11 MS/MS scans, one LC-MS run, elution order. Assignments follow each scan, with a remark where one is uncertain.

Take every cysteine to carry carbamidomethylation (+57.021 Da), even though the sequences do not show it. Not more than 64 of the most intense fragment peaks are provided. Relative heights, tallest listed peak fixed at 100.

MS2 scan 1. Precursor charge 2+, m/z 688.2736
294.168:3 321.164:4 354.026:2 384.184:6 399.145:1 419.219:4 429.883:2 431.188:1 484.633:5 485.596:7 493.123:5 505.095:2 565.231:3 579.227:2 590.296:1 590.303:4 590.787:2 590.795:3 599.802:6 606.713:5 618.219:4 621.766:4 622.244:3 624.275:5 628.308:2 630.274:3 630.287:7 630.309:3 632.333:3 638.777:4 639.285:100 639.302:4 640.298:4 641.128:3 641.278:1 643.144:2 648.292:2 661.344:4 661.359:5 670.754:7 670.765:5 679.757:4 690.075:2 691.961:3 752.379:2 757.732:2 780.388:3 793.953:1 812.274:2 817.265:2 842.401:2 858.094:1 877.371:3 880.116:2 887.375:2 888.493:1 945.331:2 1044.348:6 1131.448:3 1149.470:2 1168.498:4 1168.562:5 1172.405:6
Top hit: HRS(+79.97)SS(+79.97)LESQGK (confidence 35%); else HRS(+79.97)S(+79.97)SLESQGK (confidence 30%); else HRSS(+79.97)S(+79.97)LESQGK (confidence 30%)
The doubt is over which residue is modified.
Peak labels, taking the likeliest candidate: 639.29 precursor-H3PO4(2+), 1172.41 b9, 1044.35 b8, 606.71 b10-NH3(2+), 419.22 y4, 679.76 precursor-NH3(2+), 661.34 y6, 294.17 b2, 1131.45 b10-H3PO4

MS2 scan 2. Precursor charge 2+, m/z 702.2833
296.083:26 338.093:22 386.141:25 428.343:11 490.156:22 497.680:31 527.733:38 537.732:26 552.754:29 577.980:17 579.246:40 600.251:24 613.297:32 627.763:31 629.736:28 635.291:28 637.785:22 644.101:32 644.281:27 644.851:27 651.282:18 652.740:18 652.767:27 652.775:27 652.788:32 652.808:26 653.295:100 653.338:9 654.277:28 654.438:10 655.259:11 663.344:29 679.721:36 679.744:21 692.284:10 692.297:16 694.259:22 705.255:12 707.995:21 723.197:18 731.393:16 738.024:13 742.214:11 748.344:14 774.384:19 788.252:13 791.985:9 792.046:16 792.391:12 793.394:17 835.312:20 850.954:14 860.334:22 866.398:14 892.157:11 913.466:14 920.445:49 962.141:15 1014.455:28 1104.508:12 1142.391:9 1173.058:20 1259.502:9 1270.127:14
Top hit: GSGS(+79.97)DQESQSVSR (confidence 75%); else GS(+79.97)GSDQESQSVSR (confidence 15%)
The doubt is over which residue is modified.
Peak labels, taking the likeliest candidate: 653.30 precursor-H3PO4(2+), 920.45 y8, 552.75 y10-H3PO4(2+), 663.34 y6, 774.38 y7-H2O, 723.20 b7-H2O, 1104.51 y10-H3PO4, 792.39 y7, 1142.39 b11, 1259.50 y11

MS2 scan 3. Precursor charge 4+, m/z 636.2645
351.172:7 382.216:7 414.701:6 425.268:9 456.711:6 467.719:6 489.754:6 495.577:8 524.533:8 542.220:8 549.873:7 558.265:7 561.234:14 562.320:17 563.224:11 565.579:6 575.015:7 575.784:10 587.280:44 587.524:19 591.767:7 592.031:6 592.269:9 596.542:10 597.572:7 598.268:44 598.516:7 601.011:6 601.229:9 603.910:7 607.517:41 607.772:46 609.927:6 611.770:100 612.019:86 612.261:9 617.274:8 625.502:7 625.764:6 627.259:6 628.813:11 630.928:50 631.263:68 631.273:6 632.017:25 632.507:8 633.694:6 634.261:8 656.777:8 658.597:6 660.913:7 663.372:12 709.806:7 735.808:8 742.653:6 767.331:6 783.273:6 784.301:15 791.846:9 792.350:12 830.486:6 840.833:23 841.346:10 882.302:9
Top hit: ERREEQT(+79.97)DTS(+79.97)DGESVTHHIR (confidence 45%); else ERREEQT(+79.97)DT(+79.97)SDGESVTHHIR (confidence 20%); else ERREEQTDT(+79.97)S(+79.97)DGESVTHHIR (confidence 10%); else ERREEQT(+79.97)DTSDGES(+79.97)VTHHIR (confidence 5%)
The doubt is over which residue is modified.
Peak labels, taking the likeliest candidate: 611.77 precursor-H3PO4(4+), 612.02 precursor-H3PO4(4+) isotope, 632.02 precursor-NH3(4+), 562.32 y4, 663.37 y5, 575.78 y10(2+), 425.27 y3, 882.30 b14-NH3(2+), 660.91 b16(3+), 709.81 y12(2+), 489.75 y8(2+), 414.70 b6(2+), 767.33 y13(2+)

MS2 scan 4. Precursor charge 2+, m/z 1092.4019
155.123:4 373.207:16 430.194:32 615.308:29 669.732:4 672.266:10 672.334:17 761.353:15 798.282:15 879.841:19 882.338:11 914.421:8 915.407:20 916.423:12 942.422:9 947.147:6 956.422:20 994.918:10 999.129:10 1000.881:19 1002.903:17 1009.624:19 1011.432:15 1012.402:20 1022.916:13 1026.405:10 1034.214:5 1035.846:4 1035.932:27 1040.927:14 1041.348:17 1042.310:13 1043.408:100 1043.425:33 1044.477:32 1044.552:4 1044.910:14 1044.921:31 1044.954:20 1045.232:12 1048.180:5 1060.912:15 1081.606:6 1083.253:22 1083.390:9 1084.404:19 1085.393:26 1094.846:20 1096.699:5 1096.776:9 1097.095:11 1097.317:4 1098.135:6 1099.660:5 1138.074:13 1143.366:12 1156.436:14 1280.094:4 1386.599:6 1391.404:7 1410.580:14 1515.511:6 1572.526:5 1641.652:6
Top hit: IDENS(+79.97)DKEM(+15.99)EVEES(+79.97)PEK (confidence 90%)
Peak labels: 1043.41 precursor-H3PO4(2+), 373.21 y3, 798.28 y6, 882.34 b7, 1026.41 y8, 1083.39 precursor-H2O(2+), 1035.85 y16(2+)

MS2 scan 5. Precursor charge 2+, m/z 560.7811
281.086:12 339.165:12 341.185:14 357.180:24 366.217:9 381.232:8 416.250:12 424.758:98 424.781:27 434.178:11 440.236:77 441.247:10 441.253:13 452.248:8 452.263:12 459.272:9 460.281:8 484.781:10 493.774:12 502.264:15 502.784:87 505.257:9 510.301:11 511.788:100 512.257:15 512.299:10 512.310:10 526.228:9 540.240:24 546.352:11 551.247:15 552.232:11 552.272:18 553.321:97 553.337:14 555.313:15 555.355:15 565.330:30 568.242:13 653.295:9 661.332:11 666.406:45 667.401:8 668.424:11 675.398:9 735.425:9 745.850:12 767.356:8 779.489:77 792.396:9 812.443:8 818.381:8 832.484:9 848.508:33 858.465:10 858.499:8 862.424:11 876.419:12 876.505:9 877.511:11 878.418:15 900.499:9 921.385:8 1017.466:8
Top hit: SSS(+79.97)LIIHQR (confidence 95%)
Peak labels: 511.79 precursor-H3PO4(2+), 424.76 y7-H3PO4(2+), 553.32 y4, 440.24 y3, 779.49 y6, 666.41 y5, 848.51 y7-H3PO4, 540.24 a5, 357.18 b4-H3PO4, 552.27 precursor-NH3(2+), 568.24 b5, 818.38 b7

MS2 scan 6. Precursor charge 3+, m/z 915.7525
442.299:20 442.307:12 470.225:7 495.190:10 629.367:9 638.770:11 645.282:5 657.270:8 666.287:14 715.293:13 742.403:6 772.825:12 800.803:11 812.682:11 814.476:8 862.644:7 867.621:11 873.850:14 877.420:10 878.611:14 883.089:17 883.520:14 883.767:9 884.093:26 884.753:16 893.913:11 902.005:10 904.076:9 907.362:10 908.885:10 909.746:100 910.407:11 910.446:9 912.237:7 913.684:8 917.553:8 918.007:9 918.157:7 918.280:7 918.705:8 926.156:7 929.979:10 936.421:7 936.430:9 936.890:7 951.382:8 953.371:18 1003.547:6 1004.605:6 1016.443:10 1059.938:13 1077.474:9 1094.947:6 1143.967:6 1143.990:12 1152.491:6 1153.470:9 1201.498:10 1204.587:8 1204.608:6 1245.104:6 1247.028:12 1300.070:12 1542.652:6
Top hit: EKEEETKTS(+79.97)NGDLSDSTVSADPVVK (confidence 50%); else EKEEETKT(+79.97)SNGDLSDSTVSADPVVK (confidence 20%); else EKEEET(+79.97)KTSNGDLSDSTVSADPVVK (confidence 15%)
The doubt is over which residue is modified.
Peak labels, taking the likeliest candidate: 909.75 precursor-H2O(3+), 442.30 y4, 883.09 precursor-H3PO4(3+), 1300.07 b24(2+), 907.36 b16-NH3(2+), 657.27 b11(2+), 814.48 y8, 936.42 y18(2+), 1094.95 b20(2+), 1204.61 y12, 1143.97 b21-NH3(2+), 1152.49 b21(2+), 645.28 b5

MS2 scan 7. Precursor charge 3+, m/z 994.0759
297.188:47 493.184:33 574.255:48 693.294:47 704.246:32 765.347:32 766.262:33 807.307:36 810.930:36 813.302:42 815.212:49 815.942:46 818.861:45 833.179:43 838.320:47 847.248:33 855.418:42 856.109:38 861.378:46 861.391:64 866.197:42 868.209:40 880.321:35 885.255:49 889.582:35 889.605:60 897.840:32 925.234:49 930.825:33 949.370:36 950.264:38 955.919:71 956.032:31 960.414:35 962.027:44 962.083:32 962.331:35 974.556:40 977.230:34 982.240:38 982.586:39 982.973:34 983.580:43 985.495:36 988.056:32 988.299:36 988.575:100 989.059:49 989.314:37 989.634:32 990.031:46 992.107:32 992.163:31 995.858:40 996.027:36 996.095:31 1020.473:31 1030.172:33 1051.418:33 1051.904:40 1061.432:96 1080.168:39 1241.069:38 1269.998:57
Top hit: ALEEGDGSVS(+79.97)GSSPRSDIS(+79.97)QPASQDGMR (confidence 10%); else ALEEGDGS(+79.97)VSGSSPRSDIS(+79.97)QPASQDGMR (confidence 5%); else ALEEGDGSVSGS(+79.97)SPRSDIS(+79.97)QPASQDGMR (confidence 5%); else ALEEGDGSVSGSS(+79.97)PRSDIS(+79.97)QPASQDGMR (confidence 5%)
The doubt is over which residue is modified.
Peak labels, taking the likeliest candidate: 861.39 y8, 693.29 y6, 1051.90 b20-NH3(2+), 1051.42 b20-H2O(2+), 988.06 precursor-H2O(3+), 765.35 y14-H3PO4(2+)

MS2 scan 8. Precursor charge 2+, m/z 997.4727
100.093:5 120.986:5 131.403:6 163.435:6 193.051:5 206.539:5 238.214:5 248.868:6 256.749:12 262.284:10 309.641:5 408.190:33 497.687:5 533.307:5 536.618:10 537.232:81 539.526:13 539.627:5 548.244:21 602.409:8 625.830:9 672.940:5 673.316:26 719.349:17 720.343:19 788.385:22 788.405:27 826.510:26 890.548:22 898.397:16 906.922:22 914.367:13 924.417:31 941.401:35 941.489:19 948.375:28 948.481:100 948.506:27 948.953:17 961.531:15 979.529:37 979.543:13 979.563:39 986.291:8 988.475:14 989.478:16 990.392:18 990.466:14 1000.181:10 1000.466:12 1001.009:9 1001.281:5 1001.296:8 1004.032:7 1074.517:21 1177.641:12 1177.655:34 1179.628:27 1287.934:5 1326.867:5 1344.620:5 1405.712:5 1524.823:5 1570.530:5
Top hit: (-17.03)-QPAQELS(+79.97)PTPGGTAHQALK (confidence 90%)
Peak labels: 948.48 precursor-H3PO4(2+), 537.23 b5, 979.53 y10, 408.19 b4, 924.42 b18(2+), 720.34 y14-H2O(2+), 719.35 b7-H3PO4, 961.53 y10-H2O, 988.48 precursor-H2O(2+), 914.37 b8, 1177.64 y12, 1344.62 y13

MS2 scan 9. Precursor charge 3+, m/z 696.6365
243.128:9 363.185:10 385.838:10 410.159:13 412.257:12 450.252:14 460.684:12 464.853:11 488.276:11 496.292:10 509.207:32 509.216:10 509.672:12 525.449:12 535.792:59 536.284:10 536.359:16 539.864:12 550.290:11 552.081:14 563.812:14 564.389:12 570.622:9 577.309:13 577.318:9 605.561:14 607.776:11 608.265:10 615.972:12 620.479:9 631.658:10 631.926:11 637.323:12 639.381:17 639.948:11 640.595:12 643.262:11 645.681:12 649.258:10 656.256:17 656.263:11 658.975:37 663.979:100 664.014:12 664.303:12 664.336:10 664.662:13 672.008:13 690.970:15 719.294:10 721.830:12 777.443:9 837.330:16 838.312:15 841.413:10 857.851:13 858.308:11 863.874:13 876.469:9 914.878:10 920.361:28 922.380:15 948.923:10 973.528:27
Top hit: SGRS(+79.97)PTGNT(+79.97)PPVIDSVSEK (confidence 40%); else SGRSPT(+79.97)GNT(+79.97)PPVIDSVSEK (confidence 20%); else S(+79.97)GRSPTGNT(+79.97)PPVIDSVSEK (confidence 15%); else S(+79.97)GRS(+79.97)PTGNTPPVIDSVSEK (confidence 10%)
The doubt is over which residue is modified.
Peak labels, taking the likeliest candidate: 663.98 precursor-H3PO4(3+), 535.79 y10(2+), 920.36 b9-H3PO4, 973.53 y9, 837.33 b8, 690.97 precursor-NH3(3+), 577.31 y11-H3PO4(2+), 410.16 b8-H2O(2+), 460.68 b9-H3PO4(2+), 664.30 y6, 509.67 b9(2+), 656.26 b12(2+), 509.22 b10-H3PO4(2+), 363.19 y3, 876.47 y8

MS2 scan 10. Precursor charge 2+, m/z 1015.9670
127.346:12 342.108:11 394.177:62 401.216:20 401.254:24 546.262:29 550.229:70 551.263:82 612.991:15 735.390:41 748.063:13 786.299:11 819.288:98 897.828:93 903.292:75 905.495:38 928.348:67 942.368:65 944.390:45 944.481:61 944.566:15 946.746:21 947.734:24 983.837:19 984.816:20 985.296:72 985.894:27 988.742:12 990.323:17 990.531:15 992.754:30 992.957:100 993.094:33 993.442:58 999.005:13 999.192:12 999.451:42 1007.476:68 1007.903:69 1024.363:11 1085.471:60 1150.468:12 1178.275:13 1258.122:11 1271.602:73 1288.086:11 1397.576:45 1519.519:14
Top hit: VTAEADSSS(+79.97)PTGILATSESK (confidence 55%); else VTAEADSS(+79.97)SPTGILATSESK (confidence 15%); else VTAEADS(+79.97)SSPTGILATSESK (confidence 10%)
The doubt is over which residue is modified.
Peak labels, taking the likeliest candidate: 551.26 y5, 928.35 b9, 1085.47 b12-H3PO4, 735.39 y7, 905.50 y9

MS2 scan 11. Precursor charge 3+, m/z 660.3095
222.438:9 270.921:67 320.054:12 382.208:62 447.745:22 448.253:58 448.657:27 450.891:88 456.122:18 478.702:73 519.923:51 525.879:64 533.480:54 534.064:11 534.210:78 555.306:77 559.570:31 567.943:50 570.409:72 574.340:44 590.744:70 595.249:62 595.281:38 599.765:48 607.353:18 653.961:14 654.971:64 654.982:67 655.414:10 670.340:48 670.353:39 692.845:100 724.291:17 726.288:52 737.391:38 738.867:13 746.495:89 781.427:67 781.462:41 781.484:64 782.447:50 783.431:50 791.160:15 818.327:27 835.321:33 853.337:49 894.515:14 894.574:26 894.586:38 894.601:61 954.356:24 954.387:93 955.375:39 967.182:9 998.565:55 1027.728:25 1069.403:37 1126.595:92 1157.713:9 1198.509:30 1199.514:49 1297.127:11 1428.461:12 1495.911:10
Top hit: SERPPTILMTEEPSS(+79.97)PK (confidence 80%); else SERPPTILMTEEPS(+79.97)SPK (confidence 10%)
The doubt is over which residue is modified.
Peak labels, taking the likeliest candidate: 692.85 b12(2+), 954.39 y8, 1126.60 b10, 534.21 y9-H2O(2+), 590.74 y10-H2O(2+), 781.43 b7, 382.21 b7-H2O(2+), 595.25 y5, 853.34 y7, 599.77 y10(2+), 835.32 y7-H2O, 1198.51 y10, 724.29 y6, 894.52 b8

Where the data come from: Taxonomy: Homo sapiens. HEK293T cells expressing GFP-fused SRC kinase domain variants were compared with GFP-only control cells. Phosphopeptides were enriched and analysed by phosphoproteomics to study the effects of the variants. Lysate digested with EasyPep Mini kit; phosphopeptides enriched with High-Select TiO2 kit; LC-MS/MS. Sample conditions: strain: HEK293T; material: cell lysate; extract: TiO2 phosphopeptide enrichment. Digestion enzyme: trypsin.